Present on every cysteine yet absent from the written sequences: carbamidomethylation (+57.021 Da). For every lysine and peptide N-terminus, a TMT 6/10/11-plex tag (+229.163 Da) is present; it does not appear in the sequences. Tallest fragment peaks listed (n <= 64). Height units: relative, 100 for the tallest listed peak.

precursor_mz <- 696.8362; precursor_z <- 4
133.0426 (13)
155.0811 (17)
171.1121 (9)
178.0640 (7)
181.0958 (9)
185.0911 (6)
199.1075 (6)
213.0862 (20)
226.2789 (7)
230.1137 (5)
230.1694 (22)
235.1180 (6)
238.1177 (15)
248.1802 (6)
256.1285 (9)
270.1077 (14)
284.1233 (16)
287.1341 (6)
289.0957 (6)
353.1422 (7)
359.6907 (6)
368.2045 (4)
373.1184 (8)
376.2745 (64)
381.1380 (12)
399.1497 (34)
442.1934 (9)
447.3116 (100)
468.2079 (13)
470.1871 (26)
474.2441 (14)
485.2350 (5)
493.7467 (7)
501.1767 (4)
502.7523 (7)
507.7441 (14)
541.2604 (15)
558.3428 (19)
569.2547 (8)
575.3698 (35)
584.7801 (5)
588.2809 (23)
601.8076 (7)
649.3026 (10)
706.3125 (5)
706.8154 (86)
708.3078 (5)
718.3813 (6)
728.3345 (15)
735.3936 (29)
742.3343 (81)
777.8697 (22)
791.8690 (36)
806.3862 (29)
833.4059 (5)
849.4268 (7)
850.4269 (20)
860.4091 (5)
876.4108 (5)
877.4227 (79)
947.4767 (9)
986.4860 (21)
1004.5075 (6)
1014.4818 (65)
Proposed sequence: NEDFAAHPGEDAVPTGPDCQAK (99%)
Chemical formula: C113[13C]8H184N30[15N]2O41S; Calculated monoisotopic mass: 2783.3227 Da; Mass error: -2.5 ppm; Cleavages seen: 16 of 21; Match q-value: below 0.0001; Source protein: A-kinase anchor protein 12 (AKAP12, Q02952); Residues: 1461-1482; Protein's organism: Homo sapiens; Observed mass: 2783.316 Da; Residues the ladder does not order: N1-D3, F4-A5, P8-G9, P14-T15
Peak assignments: 376.2745 y1 +K; 447.3116 y2 +A; 575.3698 y3 +Q; 735.3936 y4 +C; 368.2045 y4 2+; 850.4269 y5 +D; 947.4767 y6 +P; 474.2441 y6 2+; 1004.5075 y7 +G; 502.7523 y7 2+; 601.8076 y9 2+ +PT; 588.2809 b3 +NED; 806.3862 b5 +FA; 877.4227 b6 +A; 1014.4818 b7 +H; 507.7441 b7 2+; 584.7801 b9 2+ +PG; 649.3026 b10 2+ +E; 706.8154 b11 2+ +D; 742.3343 b12 2+ +A; 791.8690 b13 2+ +V; 558.3428 y3-NH3; 359.6907 y4-NH3 2+; 833.4059 y5-NH3; 986.4860 y7-H2O; 493.7467 y7-H2O 2+; 849.4268 a6; 155.0811 int(PG); 171.1121 int(AV); 181.0958 int(PT-H2O); 185.0911 int(PD-CO); 199.1075 int(PT); 213.0862 int(PD); 235.1180 int(HP); 238.1177 int(PTG-H2O); 256.1285 int(PTG); 270.1077 int(GPD); 284.1233 int(PGE); 289.0957 int(CQ); 373.1184 int(PDC); 399.1497 int(PGED); 468.2079 int(PTGPD); 470.1871 int(PGEDA); 501.1767 int(PDCQ); 569.2547 int(PGEDAV); 133.0426 Imm-C(cam); 230.1694 intact tag

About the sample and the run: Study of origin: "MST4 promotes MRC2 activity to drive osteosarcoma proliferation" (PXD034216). Species of origin: Homo sapiens. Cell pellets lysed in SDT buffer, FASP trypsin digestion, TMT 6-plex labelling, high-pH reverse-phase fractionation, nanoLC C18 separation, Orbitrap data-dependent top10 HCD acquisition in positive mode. The sample: strain: SaOS-2; material: osteosarcoma cells; tmt mix: MST4 overexpression and empty vector control, three replicates each. Digestion of the proteins employed trypsin. Spectra from Orbitrap Fusion, fragmentation method HCD.